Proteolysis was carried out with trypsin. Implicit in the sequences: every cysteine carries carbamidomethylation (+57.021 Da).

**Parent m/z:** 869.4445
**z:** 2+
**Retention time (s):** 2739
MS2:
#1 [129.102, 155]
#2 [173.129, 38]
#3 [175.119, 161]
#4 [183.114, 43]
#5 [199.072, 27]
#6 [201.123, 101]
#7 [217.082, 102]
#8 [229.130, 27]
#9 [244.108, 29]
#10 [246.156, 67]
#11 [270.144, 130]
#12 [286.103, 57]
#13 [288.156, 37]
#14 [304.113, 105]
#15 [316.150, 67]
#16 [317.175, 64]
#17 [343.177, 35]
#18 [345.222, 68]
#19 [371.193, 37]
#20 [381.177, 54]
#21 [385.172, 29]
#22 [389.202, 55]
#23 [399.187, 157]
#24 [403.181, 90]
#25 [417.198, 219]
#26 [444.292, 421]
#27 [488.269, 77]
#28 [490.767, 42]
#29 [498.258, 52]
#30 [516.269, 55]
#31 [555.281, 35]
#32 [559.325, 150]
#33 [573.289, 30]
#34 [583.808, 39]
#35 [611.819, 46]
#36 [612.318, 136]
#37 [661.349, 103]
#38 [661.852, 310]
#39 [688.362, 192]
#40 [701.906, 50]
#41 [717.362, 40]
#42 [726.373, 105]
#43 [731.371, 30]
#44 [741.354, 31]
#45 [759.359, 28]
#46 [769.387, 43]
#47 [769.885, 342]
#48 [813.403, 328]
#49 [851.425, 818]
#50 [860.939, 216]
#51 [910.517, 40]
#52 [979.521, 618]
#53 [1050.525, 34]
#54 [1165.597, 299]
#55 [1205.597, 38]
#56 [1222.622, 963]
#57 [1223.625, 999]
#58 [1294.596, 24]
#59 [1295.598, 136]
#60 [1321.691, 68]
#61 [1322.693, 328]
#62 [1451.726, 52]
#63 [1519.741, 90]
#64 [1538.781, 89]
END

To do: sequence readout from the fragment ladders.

Precursor neutral mass is 1736.874 Da (m/z 869.4445, charge state 2+).

y-ion ladder, read starting at the C-terminus, from H2O plus a proton (19.018):
y1 175.119: +156.101 = R
y2 246.156: +71.037 = A
y3 345.222: +99.066 = V
y4 444.292: +99.070 = V
y5 559.325: +115.033 = D
y6 688.362: +129.037 = E
y7 851.425: +163.063 = Y
y8 979.521: +128.096 = K
y9 1165.597: +186.076 = W
y10 1222.622: +57.025 = G
y11 1321.691: +99.069 = V
Last y ion to MH+: 416.19 = residues left unassigned

b ladder (N-terminus first), start = proton (1.007):
b2 201.123: +200.116 = a gap consistent with L/I + S, or T + V
b3 288.156: +87.033 = S
b4 417.198: +129.042 = E
b5 516.269: +99.071 = V
b6 573.289: +57.020 = G
b 1050.525: +477.236 = residues left unassigned
b 1294.596: +244.071 = a gap consistent with D + E, or M(+15.99) + P

These singly charged ions give only part of the sequence: [200.116]SEVGWKYEDVVAR.

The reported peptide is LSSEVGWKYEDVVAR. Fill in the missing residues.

LS accounts for the 200.116 gap (calc. 200.116).
The whole peptide comes to 1736.873 Da, against 1736.874 measured.

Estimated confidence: almost certain, 99%
Ions assigned:
a2	173.129
y1	175.119
b2-H2O	183.114
int(SE-H2O)	199.072
b2	201.123
int(SE)	217.082
y2-NH3	229.130
int(GW)	244.108
y2	246.156
b3-H2O	270.144
int(SSE-H2O)	286.103
b3	288.156
int(SSE)	304.113
int(SEV)	316.150
int(VGW)	343.177
y3	345.222
a4	389.202
b4-H2O	399.187
int(SSEV)	403.181
b4	417.198
y4	444.292
a5	488.269
b5-H2O	498.258
b5	516.269
b6-H2O	555.281
y5	559.325
b6	573.289
y10^2+	611.819
y11^2+	661.349
y6	688.362
y12-NH3^2+	717.362
b7-H2O	741.354
y13^2+	769.387
y7	851.425
y8	979.521
b9	1050.525
y9	1165.597
y10-NH3	1205.597
y10	1222.622
y10 iso1	1223.625
b11	1294.596
y11	1321.691
y13-H2O	1519.741